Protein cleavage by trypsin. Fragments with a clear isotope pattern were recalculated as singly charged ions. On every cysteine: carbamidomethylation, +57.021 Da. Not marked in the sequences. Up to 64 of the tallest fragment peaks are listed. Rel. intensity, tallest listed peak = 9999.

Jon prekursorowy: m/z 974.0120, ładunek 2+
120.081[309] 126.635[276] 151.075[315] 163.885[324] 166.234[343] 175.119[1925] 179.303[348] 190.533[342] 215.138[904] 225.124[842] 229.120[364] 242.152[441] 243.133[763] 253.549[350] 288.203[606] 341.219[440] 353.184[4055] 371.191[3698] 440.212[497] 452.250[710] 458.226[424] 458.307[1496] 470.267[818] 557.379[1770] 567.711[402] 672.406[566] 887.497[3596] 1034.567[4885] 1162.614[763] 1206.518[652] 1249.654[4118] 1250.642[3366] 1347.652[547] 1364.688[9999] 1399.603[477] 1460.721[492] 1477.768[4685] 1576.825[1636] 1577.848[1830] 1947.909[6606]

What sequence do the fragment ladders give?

In neutral form, the 2+ precursor at m/z 974.0120 has a mass of 1946.009 Da.

With water plus a proton (19.018) as the starting point, the y ladder from the C-terminus reads:
y1 175.119: +156.101 = R
y2 288.203: +113.084 = L/I
y4 458.307: +170.104 = a gap that could be A + V, or G + L/I
y5 557.379: +99.072 = V
y6 672.406: +115.027 = D
y8 887.497: +215.091 = a gap that could be N + T, or Q + S
y9 1034.567: +147.070 = F
y10 1162.614: +128.047 = Q
y11 1249.654: +87.040 = S
y12 1364.688: +115.034 = D
y13 1477.768: +113.080 = L/I
y14 1576.825: +99.057 = V
Remainder from the last y ion to MH+: 370.19 = a stretch that the mass alone does not identify

b series (read from the N-terminus; start 1.007, a proton):
b2 243.133: +242.126 = a gap that could be E + L/I, or K + N
b3 371.191: +128.058 = Q
b4 470.267: +99.076 = V

Reading, N- to C-terminus: <242.126>QVLDSQF<215.091>DV<170.104>LR (unresolved stretches are given as masses). Any L could be I.

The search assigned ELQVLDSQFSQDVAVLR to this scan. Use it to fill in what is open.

- EL: calculated 242.127, observed 242.126
- SQ: calculated 215.091, observed 215.091
- AV: calculated 170.106, observed 170.104
The peptide's calculated mass is 1946.011 Da.

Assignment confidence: near certain, 99%
Fragment assignments:
175.119,y1
288.203,y2
458.307,y4
557.379,y5
672.406,y6
887.497,y8
1034.567,y9
1162.614,y10
1249.654,y11
1364.688,y12
1477.768,y13
1576.825,y14
243.133,b2
371.191,b3
470.267,b4
1347.652,y12-NH3
1460.721,y13-NH3
225.124,b2-H2O
353.184,b3-H2O
452.250,b4-H2O
215.138,a2
229.120,internal-LD
242.152,internal-LQ
341.219,internal-LQV
120.081,immonium F